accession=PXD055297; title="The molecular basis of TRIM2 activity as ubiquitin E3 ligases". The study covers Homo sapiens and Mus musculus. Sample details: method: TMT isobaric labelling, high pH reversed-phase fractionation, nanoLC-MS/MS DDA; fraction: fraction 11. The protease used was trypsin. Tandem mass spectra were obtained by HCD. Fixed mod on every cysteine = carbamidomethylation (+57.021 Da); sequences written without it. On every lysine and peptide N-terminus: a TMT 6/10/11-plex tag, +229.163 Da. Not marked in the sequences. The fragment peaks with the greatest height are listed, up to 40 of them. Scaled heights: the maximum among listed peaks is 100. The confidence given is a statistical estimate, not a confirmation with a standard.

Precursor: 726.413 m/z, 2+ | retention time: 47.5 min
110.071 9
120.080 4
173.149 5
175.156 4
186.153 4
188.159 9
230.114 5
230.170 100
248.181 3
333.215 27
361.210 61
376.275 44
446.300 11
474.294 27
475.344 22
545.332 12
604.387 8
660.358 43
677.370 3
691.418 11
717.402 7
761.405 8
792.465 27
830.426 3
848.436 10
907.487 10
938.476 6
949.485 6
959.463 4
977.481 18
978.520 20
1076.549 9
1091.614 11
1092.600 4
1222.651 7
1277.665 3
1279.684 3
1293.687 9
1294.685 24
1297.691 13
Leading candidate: MIADTSEVK (prob. 99%)
Modified residues: only the fixed ones
Calculated mass: 1450.8107 Da
Intensity explained: 78%
Bonds covered: 8 of 8
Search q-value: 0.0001
Peak identities: 230.17 (intact tag); 333.22 (a1); 361.21 (b1); 376.28 (y1); 446.30 (a2); 474.29 (b2); 475.34 (y2); 545.33 (b3); 604.39 (y3); 660.36 (b4); 691.42 (y4); 717.40 (prec-H2O(2+)); 761.41 (b5); 792.47 (y5); 830.43 (b6-H2O); 848.44 (b6); 907.49 (y6); 949.49 (a7); 959.46 (b7-H2O); 977.48 (b7); 1076.55 (b8); 1091.61 (y8)